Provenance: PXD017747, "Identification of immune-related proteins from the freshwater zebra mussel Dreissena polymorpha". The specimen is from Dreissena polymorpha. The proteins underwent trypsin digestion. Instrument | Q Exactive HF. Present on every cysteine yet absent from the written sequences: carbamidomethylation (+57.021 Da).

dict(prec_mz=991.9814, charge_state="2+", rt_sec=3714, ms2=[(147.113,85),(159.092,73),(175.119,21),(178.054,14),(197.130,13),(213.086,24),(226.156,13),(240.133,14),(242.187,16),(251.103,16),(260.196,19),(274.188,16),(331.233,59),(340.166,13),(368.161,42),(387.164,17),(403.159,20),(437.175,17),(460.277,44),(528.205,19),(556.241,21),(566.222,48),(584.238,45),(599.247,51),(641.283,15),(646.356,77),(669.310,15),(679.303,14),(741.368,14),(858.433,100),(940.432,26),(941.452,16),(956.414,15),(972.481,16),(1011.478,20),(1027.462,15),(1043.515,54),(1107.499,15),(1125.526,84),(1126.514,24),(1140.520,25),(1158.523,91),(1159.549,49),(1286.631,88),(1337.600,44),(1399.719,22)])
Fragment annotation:
mz,ion
147.113,y1
159.092,immonium W
213.086,int PD
242.187,y2-18
251.103,int YS
260.196,y2
331.233,y3
340.166,a3
368.161,b3
387.164,int WEA
437.175,b4-18
460.277,y4
528.205,int PDWE
556.241,a5
566.222,b5-18
584.238,b5
599.247,int PDWEA
646.356,y5
669.310,b12(2+)
679.303,b6-18
858.433,y7
940.432,b8
972.481,y8
1011.478,b9
1043.515,y9
1107.499,b10-18
1125.526,b10
1140.520,y10-18
1286.631,y11
1337.600,b12
1399.719,y12
Best candidate: FGYSEIKDANPDWEAIK - 0.99
Modifications: none
Precursor mass error: +3.1 ppm
Matched intensity: 78%
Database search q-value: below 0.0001
Protein match: SAM-dependent MTase RsmB/NOP-type domain-containing protein (DPMN_169396, A0A9D4IC68)
Position in protein: 519-535
Neutral mass: 1981.948 Da